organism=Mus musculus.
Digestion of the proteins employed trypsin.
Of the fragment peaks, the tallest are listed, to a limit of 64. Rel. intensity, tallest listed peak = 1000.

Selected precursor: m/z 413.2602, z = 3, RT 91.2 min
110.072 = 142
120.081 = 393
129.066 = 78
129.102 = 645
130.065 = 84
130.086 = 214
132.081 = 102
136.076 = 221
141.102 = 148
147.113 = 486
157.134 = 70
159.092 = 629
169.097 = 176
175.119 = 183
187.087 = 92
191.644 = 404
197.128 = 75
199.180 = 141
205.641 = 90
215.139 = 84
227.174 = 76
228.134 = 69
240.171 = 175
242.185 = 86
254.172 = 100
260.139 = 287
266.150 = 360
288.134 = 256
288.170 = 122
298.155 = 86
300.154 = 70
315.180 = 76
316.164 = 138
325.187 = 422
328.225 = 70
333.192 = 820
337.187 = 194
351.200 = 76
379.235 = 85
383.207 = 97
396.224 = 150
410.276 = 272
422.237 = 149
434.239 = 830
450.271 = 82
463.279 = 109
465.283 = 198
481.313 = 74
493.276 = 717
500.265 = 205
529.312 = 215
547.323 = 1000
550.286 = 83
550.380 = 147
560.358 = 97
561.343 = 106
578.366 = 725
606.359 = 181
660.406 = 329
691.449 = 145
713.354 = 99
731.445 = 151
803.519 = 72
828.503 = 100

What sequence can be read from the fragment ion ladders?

Charge 3+ and m/z 413.2602 put the neutral mass of the precursor at 1236.759 Da.

y ladder (C-terminus first), start = water + proton (19.018):
y1 147.113: +128.095 = K
y2 333.192: +186.079 = W
y3 434.239: +101.047 = T
y4 547.323: +113.084 = L/I
y5 660.406: +113.083 = L/I
y6 731.445: +71.039 = A
y7 828.503: +97.058 = P
MH+ - last y ion: 409.26 = an unread stretch

b series, N-terminal end first, starting from the mass of a proton (1.007):
b2 242.185: +241.178 = tentatively K + L/I, order unknown
b4 410.276: +168.091 = tentatively A + P, order unknown
b6 578.366: +168.090 = tentatively A + P, order unknown
b7 691.449: +113.083 = L/I

That gives {241.178}{168.091}PALLTWK; these steps do not settle the rest. Mass does not tell L from I, so L stands for either.

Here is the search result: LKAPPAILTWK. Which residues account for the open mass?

241.178: LK, 241.179 by calculation
168.091: AP, 168.090 by calculation
Total: 1236.759 Da calculated, 1236.759 Da from the precursor.

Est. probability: 0.99
Peak labels: 547.323 [y4+], 434.239 [y3+], 333.192 [y2+], 578.366 [b6+], 129.102 [y1-H2O+], 159.092 [imm W], 147.113 [y1+], 266.150 [internal-APP], 660.406 [y5+], 260.139 [internal-TW-CO], 410.276 [b4+], 288.134 [internal-TW], 529.312 [y4-H2O+], 130.086 [y1-NH3+], 337.187 [internal-APPA], 169.097 [internal-AP], 731.445 [y6+], 141.102 [internal-AP-CO], 691.449 [b7+], 199.180 [internal-IL-CO], 316.164 [y2-NH3+], 463.279 [y8++], 561.343 [b6-NH3+], 828.503 [y7+], 560.358 [b6-H2O+], 205.641 [b4++], 242.185 [b2+], 379.235 [internal-PPAI], 215.139 [internal-LT], 227.174 [internal-IL], 315.180 [y2-H2O+], 197.128 [b4-NH3++], 328.225 [internal-ILT]